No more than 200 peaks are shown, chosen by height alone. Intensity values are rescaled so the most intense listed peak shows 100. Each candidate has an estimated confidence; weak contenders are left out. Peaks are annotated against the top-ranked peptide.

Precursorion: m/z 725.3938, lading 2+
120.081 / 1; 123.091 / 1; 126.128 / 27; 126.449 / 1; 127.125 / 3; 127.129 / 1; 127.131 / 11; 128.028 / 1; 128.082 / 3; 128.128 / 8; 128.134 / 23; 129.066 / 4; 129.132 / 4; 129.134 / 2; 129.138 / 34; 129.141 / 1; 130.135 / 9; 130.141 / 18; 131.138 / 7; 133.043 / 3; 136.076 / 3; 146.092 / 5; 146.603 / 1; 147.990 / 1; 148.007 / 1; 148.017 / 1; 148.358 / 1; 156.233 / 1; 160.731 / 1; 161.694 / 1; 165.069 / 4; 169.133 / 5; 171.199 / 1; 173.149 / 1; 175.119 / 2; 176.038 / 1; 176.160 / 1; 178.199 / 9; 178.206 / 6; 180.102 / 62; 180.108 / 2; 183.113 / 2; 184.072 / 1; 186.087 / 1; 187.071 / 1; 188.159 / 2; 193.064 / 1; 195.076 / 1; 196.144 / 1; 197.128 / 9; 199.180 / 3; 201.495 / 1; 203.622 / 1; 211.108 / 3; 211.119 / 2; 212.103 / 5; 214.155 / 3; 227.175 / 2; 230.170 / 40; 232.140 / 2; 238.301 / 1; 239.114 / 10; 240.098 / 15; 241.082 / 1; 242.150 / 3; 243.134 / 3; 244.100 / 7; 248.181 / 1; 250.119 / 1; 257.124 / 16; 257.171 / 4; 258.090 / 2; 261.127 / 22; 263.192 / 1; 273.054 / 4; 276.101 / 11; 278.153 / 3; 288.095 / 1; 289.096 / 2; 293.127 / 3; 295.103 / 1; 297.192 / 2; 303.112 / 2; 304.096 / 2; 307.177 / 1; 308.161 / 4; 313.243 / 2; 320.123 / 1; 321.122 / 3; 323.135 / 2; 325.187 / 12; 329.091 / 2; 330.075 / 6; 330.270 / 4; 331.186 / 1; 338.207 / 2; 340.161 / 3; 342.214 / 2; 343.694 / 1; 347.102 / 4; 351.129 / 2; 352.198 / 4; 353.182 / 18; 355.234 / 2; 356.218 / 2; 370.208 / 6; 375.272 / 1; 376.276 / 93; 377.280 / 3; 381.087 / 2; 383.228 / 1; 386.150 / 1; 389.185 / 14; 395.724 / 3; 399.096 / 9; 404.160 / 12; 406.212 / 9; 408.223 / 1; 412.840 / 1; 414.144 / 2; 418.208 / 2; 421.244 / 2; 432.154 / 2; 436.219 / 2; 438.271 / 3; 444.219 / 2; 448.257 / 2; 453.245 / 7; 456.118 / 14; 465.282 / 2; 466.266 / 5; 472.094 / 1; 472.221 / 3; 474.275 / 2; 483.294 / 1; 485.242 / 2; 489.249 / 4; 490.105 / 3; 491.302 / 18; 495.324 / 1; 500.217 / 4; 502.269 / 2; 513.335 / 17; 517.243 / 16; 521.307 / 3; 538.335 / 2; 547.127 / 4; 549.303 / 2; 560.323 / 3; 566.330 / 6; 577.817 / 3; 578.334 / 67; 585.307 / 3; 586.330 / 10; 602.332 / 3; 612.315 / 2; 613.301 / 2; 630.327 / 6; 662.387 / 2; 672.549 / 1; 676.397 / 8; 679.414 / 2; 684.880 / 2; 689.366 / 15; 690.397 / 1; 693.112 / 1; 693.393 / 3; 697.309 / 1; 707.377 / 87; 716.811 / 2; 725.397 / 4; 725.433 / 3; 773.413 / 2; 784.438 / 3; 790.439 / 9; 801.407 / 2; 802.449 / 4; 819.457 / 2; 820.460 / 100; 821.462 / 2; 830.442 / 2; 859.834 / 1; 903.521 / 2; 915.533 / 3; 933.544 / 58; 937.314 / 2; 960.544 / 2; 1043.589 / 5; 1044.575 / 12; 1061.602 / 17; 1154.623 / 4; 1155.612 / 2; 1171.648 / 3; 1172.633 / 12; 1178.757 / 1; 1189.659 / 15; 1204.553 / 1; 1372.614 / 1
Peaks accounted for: 376.276 y1 +K(tmt), 491.302 y2 +D, 578.334 y3 +S, 707.377 y4 +E, 820.460 y5 +L, 933.544 y6 +L, 1061.602 y7 +Q, 1189.659 y8 +Q, 261.127 b2 +LM(ox), 389.185 b3 +Q, 517.243 b4 +Q, 630.327 b5 +L, 474.275 y2-NH3, 560.323 y3-H2O, 689.366 y4-H2O, 802.449 y5-H2O, 915.533 y6-H2O, 1043.589 y7-H2O, 1044.575 y7-NH3, 1171.648 y8-H2O, 1172.633 y8-NH3, 586.330 y8-H2O++, 197.128 b2-CH4SO, 325.187 b3-CH4SO, 453.245 b4-CH4SO, 500.217 b4-NH3, 566.330 b5-CH4SO, 612.315 b5-H2O, 613.301 b5-NH3, 679.414 b6-CH4SO, 489.249 a4, 602.332 a5, 693.393 precursor-CH4SO++, 725.397 precursor++, 199.180 int LL-CO, 214.155 int QL-CO, 227.175 int LL, 242.150 int QL, 243.134 int LE, 257.124 int QQ, 276.101 int M(ox)Q, 338.207 int LLE-H2O, 355.234 int QLL, 356.218 int LLE, 370.208 int QQL, 404.160 int M(ox)QQ, 483.294 int QQLL, 230.170 cleaved tag, 126.128 tag reporter, 127.125 tag reporter, 127.129 tag reporter, 127.131 tag reporter, 128.128 tag reporter, 128.134 tag reporter, 129.132 tag reporter, 129.134 tag reporter, 129.138 tag reporter, 129.141 tag reporter, 130.135 tag reporter, 130.141 tag reporter, 131.138 tag reporter, 377.280 y1 M+1, 821.462 y5 M+1
Ranking:
1) LM(ox)QQLLESDK(tmt), very strong
Formula: C59[13C]4H109N14[15N]O21S
Calculated mass: 1448.7748 Da
Precursor mass error: -1.2 ppm
Taxon: Mus musculus
Measured neutral mass: 1448.773 Da
Order not fixed by the main ion series: L1-M2

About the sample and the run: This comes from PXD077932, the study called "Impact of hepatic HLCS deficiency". The sample originates from Mus musculus. Sample details: run type: fraction series; material: liver; genotype: Hlcs floxed; time: 24 h fasted; tmt mix: eGFP-injected control and iCre-injected Hlcs liver knockout; fraction: 23. The protein sample was treated with trypsin for digestion. The fragmentation method was HCD, and the measurements were made on Orbitrap Fusion Lumos.